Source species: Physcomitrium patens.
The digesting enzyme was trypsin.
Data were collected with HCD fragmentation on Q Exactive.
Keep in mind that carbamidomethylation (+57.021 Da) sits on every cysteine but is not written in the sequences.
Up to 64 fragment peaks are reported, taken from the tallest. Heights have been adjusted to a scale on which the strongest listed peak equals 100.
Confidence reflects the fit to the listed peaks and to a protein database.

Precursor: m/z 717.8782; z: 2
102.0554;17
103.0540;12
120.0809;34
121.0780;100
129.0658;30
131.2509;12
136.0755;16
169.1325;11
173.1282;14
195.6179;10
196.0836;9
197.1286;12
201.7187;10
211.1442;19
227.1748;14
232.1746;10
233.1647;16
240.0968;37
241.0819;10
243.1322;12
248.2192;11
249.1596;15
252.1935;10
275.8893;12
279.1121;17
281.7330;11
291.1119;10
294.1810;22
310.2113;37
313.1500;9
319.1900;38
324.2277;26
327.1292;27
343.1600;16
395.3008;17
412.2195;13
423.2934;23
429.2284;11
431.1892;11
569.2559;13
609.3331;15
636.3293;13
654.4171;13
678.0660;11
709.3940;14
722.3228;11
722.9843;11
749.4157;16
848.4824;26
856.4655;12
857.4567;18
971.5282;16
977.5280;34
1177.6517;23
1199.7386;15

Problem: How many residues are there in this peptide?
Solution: Number of residues: 12.

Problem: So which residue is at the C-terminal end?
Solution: It is lysine (K).

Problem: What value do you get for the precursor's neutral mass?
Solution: Using (m/z − 1.00728) × 2, the mass is 1433.742 Da.

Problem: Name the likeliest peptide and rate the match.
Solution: EQSLEVIDNIFK (99%)

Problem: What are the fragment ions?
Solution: 294.1810 y2+, 636.3293 y5+, 749.4157 y6+, 848.4824 y7+, 977.5280 y8+, 1177.6517 y10+, 240.0968 b2-H2O+, 241.0819 b2-NH3+, 327.1292 b3-H2O+, 569.2559 b5-H2O+, 102.0554 a1+, 343.1600 int. IDN, 120.0809 F immonium

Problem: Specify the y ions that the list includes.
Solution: y2, y5, y6, y7, y8 and y10.